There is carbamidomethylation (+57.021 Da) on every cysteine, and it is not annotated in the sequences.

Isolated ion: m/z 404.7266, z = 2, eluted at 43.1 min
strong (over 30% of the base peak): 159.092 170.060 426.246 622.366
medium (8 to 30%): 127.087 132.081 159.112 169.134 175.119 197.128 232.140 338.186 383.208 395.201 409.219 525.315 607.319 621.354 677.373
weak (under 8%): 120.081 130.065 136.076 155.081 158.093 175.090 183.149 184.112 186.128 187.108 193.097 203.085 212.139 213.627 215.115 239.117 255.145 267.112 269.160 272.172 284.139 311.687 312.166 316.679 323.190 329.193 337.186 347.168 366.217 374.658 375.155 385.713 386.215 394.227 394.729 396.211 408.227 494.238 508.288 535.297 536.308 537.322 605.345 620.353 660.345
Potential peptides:
- WPVPGPR [0.99]
Elemental formula: C39H57N11O8 | Calculated monoisotopic mass: 807.4392 Da | Mass error: -0.6 ppm | Bonds covered: 6 of 6 | From protein: Bifunctional NAD(P)H-hydrate repair enzyme Nnr (nnr, P9WF11) | Residues: 218-224 | Taxon: Mycobacterium tuberculosis
Marked peaks: int. PG-CO at 127.09, int. PG at 155.08, y1-NH3 at 158.09, W immonium at 159.09, int. PV-CO at 169.13, y1 at 175.12, int. PV at 197.13, y4++ at 213.63, y2-NH3 at 255.15, y2 at 272.17, b2 at 284.14, y6++ at 311.69, y3-NH3 at 312.17, y3 at 329.19, b3 at 383.21, precursor-NH3++ at 396.21, y4-NH3 at 409.22, y4 at 426.25, y5-NH3 at 508.29, y5 at 525.32, y6-NH3 at 605.35, y6 at 622.37

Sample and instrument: Source species: Mycobacterium tuberculosis TBR27. Membrane fractions pelleted, SDS-PAGE short run, in-gel trypsin digestion; nanoLC on C18 column, 150 min gradient, Q Exactive DDA, HCD. Conditions of this sample: material: inner membrane domain fraction; medium: Middlebrook 7H9 with OADC. Cleaved with trypsin. Data were collected on Q Exactive.